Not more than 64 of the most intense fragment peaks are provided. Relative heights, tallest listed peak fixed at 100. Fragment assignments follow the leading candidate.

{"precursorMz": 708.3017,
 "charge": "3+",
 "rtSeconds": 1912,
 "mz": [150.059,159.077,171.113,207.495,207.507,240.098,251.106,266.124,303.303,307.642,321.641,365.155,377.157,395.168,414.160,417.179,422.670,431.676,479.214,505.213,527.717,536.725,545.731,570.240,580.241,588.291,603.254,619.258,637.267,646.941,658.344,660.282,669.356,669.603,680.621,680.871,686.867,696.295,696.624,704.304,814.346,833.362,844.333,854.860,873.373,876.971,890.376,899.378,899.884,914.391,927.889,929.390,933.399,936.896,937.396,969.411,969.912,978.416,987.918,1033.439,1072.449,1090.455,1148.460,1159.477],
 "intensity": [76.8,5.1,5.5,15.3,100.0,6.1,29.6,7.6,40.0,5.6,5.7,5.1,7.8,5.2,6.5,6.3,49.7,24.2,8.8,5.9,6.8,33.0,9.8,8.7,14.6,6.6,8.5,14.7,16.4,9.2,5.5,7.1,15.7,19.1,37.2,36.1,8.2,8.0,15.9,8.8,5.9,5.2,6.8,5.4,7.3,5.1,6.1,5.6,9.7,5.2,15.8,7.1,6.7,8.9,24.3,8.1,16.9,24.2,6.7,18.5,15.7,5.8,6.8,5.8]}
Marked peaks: y1 at 150.06; y2 at 251.11; y6 at 603.25; y7 at 704.30; y10 at 1033.44; y11 at 1148.46; y17 2+ at 933.40; b3 at 395.17; b5 at 660.28; b7 2+ at 431.68; b9 at 1090.46; b9 2+ at 545.73; b17 2+ at 936.90; y8-H2O at 814.35; b2-H2O at 240.10; b3-H2O at 377.16; b4-H2O at 505.21; b5-H2O 2+ at 321.64; b6-H2O 2+ at 365.16; b7-H2O at 844.33; b7-H2O 2+ at 422.67; b8-H2O 2+ at 479.21; b9-H2O at 1072.45; b9-H2O 2+ at 536.73; b10-H2O at 1159.48; b10-H2O 2+ at 580.24; b11-H2O 2+ at 637.27; b16-H2O 2+ at 899.38; b17-H2O 2+ at 927.89; b18-H2O 2+ at 978.42; int SA at 159.08; int QH at 266.12; b16-H2O 2+ iso1 at 899.88
Putative peptide: EQHQHSDLDSNQTHSAGTM
Conf.: high, 99%
Runners-up: none found
Modifications: none
Error: +2.9 ppm
Bonds covered: 10 of 18
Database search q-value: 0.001
Species: Mus musculus
Order taken from the database: E1-Q2, Q4-H5, S6-D7, S10-Q12, H14-G17

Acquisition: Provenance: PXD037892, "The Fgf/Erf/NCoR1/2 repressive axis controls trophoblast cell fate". The sample under study is from Mus musculus. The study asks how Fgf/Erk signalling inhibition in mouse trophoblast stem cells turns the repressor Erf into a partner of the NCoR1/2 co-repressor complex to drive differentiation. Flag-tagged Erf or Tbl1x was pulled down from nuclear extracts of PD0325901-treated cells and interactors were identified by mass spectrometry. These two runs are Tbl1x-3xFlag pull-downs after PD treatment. Sample details: strain: TSGFP trophoblast stem cell line; material: trophoblast stem cells; genotype: Tbl1x-3xFlag overexpression; treatment: PD0325901; dose: 3 µM; extract: anti-FLAG co-immunoprecipitation of nuclear extract, on-bead digest; method: Q Exactive HF. Proteolytic enzyme: trypsin. Precursors were fragmented using HCD.